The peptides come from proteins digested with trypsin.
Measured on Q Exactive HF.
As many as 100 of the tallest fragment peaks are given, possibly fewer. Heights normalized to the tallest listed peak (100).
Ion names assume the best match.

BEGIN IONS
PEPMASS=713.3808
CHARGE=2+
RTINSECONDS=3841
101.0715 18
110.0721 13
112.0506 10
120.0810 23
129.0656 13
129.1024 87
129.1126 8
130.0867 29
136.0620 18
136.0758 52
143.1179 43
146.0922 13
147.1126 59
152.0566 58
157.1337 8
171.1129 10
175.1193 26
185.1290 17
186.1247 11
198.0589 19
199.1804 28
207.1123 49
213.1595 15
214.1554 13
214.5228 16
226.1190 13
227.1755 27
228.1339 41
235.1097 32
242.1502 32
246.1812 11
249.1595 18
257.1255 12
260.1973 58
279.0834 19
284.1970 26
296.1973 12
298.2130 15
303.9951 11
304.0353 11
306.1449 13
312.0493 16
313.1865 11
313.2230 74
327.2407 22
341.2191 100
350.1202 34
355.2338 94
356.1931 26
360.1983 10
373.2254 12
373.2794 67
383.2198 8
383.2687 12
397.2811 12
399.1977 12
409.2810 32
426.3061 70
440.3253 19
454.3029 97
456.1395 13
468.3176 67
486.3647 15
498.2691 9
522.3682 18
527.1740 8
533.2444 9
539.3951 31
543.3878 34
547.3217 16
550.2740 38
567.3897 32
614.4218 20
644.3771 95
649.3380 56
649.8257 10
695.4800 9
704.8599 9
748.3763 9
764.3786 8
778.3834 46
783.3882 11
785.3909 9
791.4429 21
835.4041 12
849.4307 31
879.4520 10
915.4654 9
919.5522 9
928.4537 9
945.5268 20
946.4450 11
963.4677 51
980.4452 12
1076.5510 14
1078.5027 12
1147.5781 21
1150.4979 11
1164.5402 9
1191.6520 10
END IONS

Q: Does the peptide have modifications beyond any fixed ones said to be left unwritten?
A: Negative.

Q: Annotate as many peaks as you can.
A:
mz,ion
147.1126,y1
246.1812,y2
547.3217,y5
644.3771,y6
791.4429,y7
919.5522,y8
1191.6520,y11
235.1097,b2
306.1449,b3
129.1024,y1-H2O
130.0867,y1-NH3
764.3786,b7-H2O
207.1123,a2
704.8599,precursor-NH3²⁺
120.0810,Imm-F
136.0758,Imm-Y

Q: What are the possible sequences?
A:
* AYASNKFPPGFVK - 99%

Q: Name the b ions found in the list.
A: b2 and b3.

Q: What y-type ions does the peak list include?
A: y1, y2, y5, y6, y7, y8 and y11.

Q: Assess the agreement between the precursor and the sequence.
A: The theoretical m/z is 713.3799, which gives an error of +1.3 ppm.

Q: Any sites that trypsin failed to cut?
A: Cleavage was missed after K6, for a total of 1.